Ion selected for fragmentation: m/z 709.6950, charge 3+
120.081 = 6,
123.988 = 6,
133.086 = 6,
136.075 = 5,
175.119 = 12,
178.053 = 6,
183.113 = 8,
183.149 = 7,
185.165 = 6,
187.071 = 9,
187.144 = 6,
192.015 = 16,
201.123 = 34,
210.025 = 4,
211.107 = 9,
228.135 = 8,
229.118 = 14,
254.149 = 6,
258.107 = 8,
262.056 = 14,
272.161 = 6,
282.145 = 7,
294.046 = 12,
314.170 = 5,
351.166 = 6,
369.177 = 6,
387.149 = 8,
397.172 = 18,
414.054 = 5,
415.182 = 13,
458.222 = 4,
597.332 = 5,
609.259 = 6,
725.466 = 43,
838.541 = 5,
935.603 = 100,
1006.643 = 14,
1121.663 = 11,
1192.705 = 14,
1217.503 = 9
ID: IGTLDVVVLN[Deamidated]GVGHDDFAER
Chance of being right: 30%
Observed mass: 2126.063 Da
Annotation: 175.119 = y1; 1217.503 = y11; 609.259 = y11++; 120.081 = imm. F; 254.149 = b3-H2O; 272.161 = b3

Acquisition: Digestion was done with trypsin. Instrument for these spectra: Orbitrap Fusion. Peaks come from MaxQuant's processed lists, in which most multiply charged fragments are given as 1+.